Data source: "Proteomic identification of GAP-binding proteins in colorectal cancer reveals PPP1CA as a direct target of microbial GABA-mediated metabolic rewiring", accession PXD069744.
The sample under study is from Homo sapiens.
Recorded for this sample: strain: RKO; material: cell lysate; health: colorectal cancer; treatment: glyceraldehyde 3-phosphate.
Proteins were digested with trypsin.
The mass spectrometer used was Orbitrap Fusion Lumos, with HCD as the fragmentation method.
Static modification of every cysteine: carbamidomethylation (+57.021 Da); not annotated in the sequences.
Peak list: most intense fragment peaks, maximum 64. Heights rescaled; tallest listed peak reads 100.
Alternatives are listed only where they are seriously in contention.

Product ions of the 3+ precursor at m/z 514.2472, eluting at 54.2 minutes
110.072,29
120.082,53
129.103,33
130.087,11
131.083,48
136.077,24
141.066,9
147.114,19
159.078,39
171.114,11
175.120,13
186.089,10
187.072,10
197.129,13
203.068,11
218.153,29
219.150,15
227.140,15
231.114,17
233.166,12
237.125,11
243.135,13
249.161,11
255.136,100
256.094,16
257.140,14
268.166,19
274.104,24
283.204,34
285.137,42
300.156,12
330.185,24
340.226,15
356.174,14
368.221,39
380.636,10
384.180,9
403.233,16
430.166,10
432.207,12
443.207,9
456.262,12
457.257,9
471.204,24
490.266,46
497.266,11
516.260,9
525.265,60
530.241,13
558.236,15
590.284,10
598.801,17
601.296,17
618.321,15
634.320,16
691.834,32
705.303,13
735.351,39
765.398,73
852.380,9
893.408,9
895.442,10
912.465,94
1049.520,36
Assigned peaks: y8 912.465, y7 765.398, y9++ 525.265, Imm-F 120.082, a2 131.083, y5 490.266, int. FH 285.137, y13++ 735.351, b2 159.078, y9 1049.520, y1-H2O 129.103, y12++ 691.834, Imm-H 110.072, y2 218.153, int. DAFH 471.204, b3 274.104, y1 147.114, y10++ 598.801, y6-NH3 601.296, b3-H2O 256.094, y11++ 634.320, y4 403.233, y6 618.321, int. AFH 356.174, int. FH-CO 257.140, int. FHF 432.207, y1-NH3 130.087, y5-NH3++ 237.125, int. SD 203.068, int. GQ 186.089, y10-NH3++ 590.284, int. DA 187.072, y8-NH3 895.442, b2-H2O 141.066, y9-H2O++ 516.260
Match: ASDAFHFFQSGQAK [very strong]
Mass error: +5.9 ppm
Intensity explained: 65%
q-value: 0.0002
From protein: Clustered mitochondria protein homolog (CLUH, O75153)
Neutral mass: 1539.720 Da
Residues the ladder does not order: G11-Q12